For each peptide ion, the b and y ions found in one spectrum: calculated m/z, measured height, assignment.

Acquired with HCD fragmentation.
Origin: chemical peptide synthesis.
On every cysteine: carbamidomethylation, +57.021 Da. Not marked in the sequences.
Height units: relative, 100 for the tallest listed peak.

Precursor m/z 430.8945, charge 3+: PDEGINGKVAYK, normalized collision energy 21
- 147.113 18 (y1)
- 213.087 14 (b2)
- 310.176 5 (y2)
- 333.203 6 (y6^2)
- 381.213 6 (y3)
- 390.224 5 (y7^2)
- 399.151 6 (b4)
- 406.201 16 (b8^2)
- 475.277 12 (y9^2)
- 480.282 12 (y4)
- 512.235 6 (b5)
- 539.798 44 (y10^2)
- 572.785 8 (b11^2)
- 597.312 100 (y11^2)
- 665.398 6 (y6)
- 779.441 8 (y7)

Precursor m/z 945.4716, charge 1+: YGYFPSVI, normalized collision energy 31
- 132.102 2 (y1)
- 221.092 16 (b2)
- 231.170 24 (y2)
- 318.202 7 (y3)
- 384.155 68 (b3)
- 415.255 100 (y4)
- 531.224 5 (b4)
- 562.324 16 (y5)
- 628.277 2 (b5)
- 715.309 2 (b6)

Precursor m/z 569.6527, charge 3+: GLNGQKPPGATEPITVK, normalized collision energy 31
- 147.113 12 (y1)
- 171.113 33 (b2)
- 246.181 7 (y2)
- 279.186 10 (y5^2)
- 285.156 6 (b3)
- 342.177 4 (b4)
- 347.229 18 (y3)
- 394.232 3 (y7^2)
- 460.313 2 (y4)
- 470.236 3 (b5)
- 506.787 13 (y10^2)
- 555.314 72 (y11^2)
- 557.366 74 (y5)
- 598.331 2 (b6)
- 619.361 25 (y12^2)
- 683.390 2 (y13^2)
- 686.408 12 (y6)
- 695.383 3 (b7)
- 711.901 19 (y14^2)
- 768.923 49 (y15^2)
- 787.456 21 (y7)
- 849.458 4 (b9)
- 858.493 8 (y8)
- 915.515 16 (y9)
- 920.495 5 (b10)
- 1012.567 26 (y10)
- 1109.620 100 (y11)
- 1237.715 3 (y12)

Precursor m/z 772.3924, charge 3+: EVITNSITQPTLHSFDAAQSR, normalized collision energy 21
- 175.119 1 (y1)
- 229.118 51 (b2)
- 262.151 1 (y2)
- 342.202 25 (b3)
- 390.210 1 (y3)
- 443.250 11 (b4)
- 461.247 1 (y4)
- 509.739 3 (y9^2)
- 532.284 7 (y5)
- 557.293 5 (b5)
- 566.281 2 (y10^2)
- 644.325 8 (b6)
- 647.311 4 (y6)
- 665.331 74 (y12^2)
- 729.360 15 (y13^2)
- 757.409 4 (b7)
- 779.884 100 (y14^2)
- 794.379 2 (y7)
- 836.426 38 (y15^2)
- 858.457 2 (b8)
- 879.942 53 (y16^2)
- 881.411 6 (y8)
- 927.965 2 (b17^2)
- 936.964 53 (y17^2)
- 986.515 2 (b9)
- 987.487 79 (y18^2)
- 1018.470 4 (y9)
- 1044.029 30 (y19^2)
- 1329.655 4 (y12)

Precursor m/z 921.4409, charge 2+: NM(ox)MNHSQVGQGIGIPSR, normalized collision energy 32
- 175.119 11 (y1)
- 262.086 19 (b2)
- 262.151 4 (y2)
- 359.204 100 (y3)
- 393.126 7 (b3)
- 472.288 7 (y4)
- 507.169 5 (b4)
- 529.309 31 (y5)
- 642.393 7 (y6)
- 644.228 13 (b5)
- 668.360 14 (y13^2)
- 699.415 21 (y7)
- 725.381 8 (y14^2)
- 731.260 8 (b6)
- 790.902 7 (y15^2)
- 827.473 6 (y8)
- 859.319 9 (b7)
- 864.419 3 (y16^2)
- 884.495 65 (y9)
- 958.387 9 (b8)
- 983.563 28 (y10)
- 1015.408 2 (b9)
- 1111.622 26 (y11)
- 1143.467 4 (b10)
- 1198.654 60 (y12)
- 1200.488 3 (b11)
- 1313.573 5 (b12)
- 1335.713 22 (y13)
- 1370.594 4 (b13)
- 1449.756 11 (y14)
- 1483.678 9 (b14)
- 1580.796 5 (y15)

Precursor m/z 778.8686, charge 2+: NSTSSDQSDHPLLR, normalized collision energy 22
- 175.119 25 (y1)
- 202.082 15 (b2)
- 288.203 6 (y2)
- 303.130 3 (b3)
- 498.340 100 (y4)
- 584.291 13 (y10^2)
- 592.221 21 (b6)
- 627.807 37 (y11^2)
- 635.399 41 (y5)
- 678.331 63 (y12^2)
- 721.847 51 (y13^2)
- 750.426 11 (y6)
- 837.458 33 (y7)
- 922.338 24 (b9)
- 965.516 44 (y8)
- 1059.397 72 (b10)
- 1080.543 21 (y9)
- 1167.575 30 (y10)
- 1254.607 33 (y11)
- 1269.534 4 (b12)
- 1355.655 6 (y12)
- 1382.618 29 (b13)

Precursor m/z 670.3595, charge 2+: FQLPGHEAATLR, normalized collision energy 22
- 175.119 4 (y1)
- 276.134 100 (b2)
- 288.203 1 (y2)
- 389.218 54 (b3)
- 399.217 3 (y7^2)
- 427.728 1 (y8^2)
- 460.288 2 (y4)
- 476.254 73 (y9^2)
- 486.271 1 (b4)
- 531.325 5 (y5)
- 532.796 67 (y10^2)
- 543.293 1 (b5)
- 596.825 5 (y11^2)
- 660.367 6 (y6)
- 680.352 3 (b6)
- 797.426 3 (y7)
- 809.394 2 (b7)
- 854.448 5 (y8)
- 880.431 1 (b8)
- 951.501 91 (y9)
- 1052.516 1 (b10)
- 1064.585 14 (y10)
- 1165.600 1 (b11)

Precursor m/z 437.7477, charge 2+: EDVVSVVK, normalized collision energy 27
- 147.113 15 (y1)
- 245.077 13 (b2)
- 246.181 23 (y2)
- 266.179 3 (y5^2)
- 315.713 7 (y6^2)
- 344.145 3 (b3)
- 345.250 8 (y3)
- 432.282 100 (y4)
- 530.246 1 (b5)
- 531.350 75 (y5)
- 630.419 24 (y6)
- 745.445 8 (y7)

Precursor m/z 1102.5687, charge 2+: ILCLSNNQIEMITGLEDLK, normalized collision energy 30
- 147.113 11 (y1)
- 227.175 26 (b2)
- 260.197 27 (y2)
- 375.224 22 (y3)
- 387.206 92 (b3)
- 500.290 5 (b4)
- 504.266 29 (y4)
- 587.322 4 (b5)
- 617.350 11 (y5)
- 674.372 60 (y6)
- 701.365 8 (b6)
- 775.420 100 (y7)
- 815.408 3 (b7)
- 888.504 34 (y8)
- 943.467 14 (b8)
- 1019.544 43 (y9)
- 1148.587 78 (y10)
- 1185.593 4 (b10)
- 1261.671 49 (y11)
- 1389.729 22 (y12)
- 1503.772 21 (y13)
- 1617.815 11 (y14)
- 1704.847 24 (y15)

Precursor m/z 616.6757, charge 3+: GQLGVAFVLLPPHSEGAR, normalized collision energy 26
- 175.119 1 (y1)
- 186.087 47 (b2)
- 299.171 11 (b3)
- 303.178 1 (y3)
- 328.659 4 (y6^2)
- 356.193 4 (b4)
- 377.186 3 (y7^2)
- 425.712 64 (y8^2)
- 455.261 7 (b5)
- 482.254 9 (y9^2)
- 519.252 2 (y5)
- 526.298 4 (b6)
- 538.796 6 (y10^2)
- 588.330 11 (y11^2)
- 656.311 2 (y6)
- 661.864 13 (y12^2)
- 673.367 1 (b7)
- 697.383 20 (y13^2)
- 746.917 4 (y14^2)
- 753.364 7 (y7)
- 772.435 2 (b8)
- 775.428 24 (y15^2)
- 831.970 19 (y16^2)
- 850.417 100 (y8)
- 885.519 3 (b9)
- 963.501 13 (y9)
- 998.603 3 (b10)
- 1076.585 11 (y10)
- 1175.653 4 (y11)
- 1322.722 1 (y12)

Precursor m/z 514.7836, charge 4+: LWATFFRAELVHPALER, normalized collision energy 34
- 175.119 11 (y1)
- 293.171 22 (y5^2)
- 300.171 11 (b2)
- 304.162 1 (y2)
- 361.701 13 (y6^2)
- 417.246 6 (y3)
- 467.777 1 (y8^2)
- 479.937 1 (y12^3)
- 488.283 11 (y4)
- 528.960 2 (y13^3)
- 562.642 7 (y14^3)
- 585.336 100 (y5)
- 586.321 65 (y15^3)
- 648.348 10 (y16^3)
- 719.402 3 (y12^2)
- 722.394 12 (y6)
- 784.922 1 (b13^2)
- 792.936 4 (y13^2)
- 821.463 3 (y7)
- 843.460 11 (y14^2)
- 878.978 8 (y15^2)
- 934.547 1 (y8)
- 1122.573 2 (b9)

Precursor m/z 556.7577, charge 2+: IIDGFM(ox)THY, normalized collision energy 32
- 182.081 9 (y1)
- 227.175 23 (b2)
- 319.140 40 (y2)
- 342.202 5 (b3)
- 357.649 1 (y5^2)
- 420.188 21 (y3)
- 500.216 1 (y8^2)
- 567.223 10 (y4)
- 714.292 6 (y5)
- 771.313 30 (y6)
- 886.340 100 (y7)
- 999.424 18 (y8)

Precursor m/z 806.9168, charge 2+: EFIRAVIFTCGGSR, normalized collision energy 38
- 175.119 100 (y1)
- 277.118 64 (b2)
- 390.202 16 (b3)
- 536.225 14 (y5)
- 546.303 41 (b4)
- 637.272 23 (y6)
- 716.409 17 (b6)
- 742.396 32 (y13^2)
- 784.341 52 (y7)
- 829.493 41 (b7)
- 897.425 72 (y8)
- 976.561 22 (b8)
- 996.493 41 (y9)
- 1067.530 96 (y10)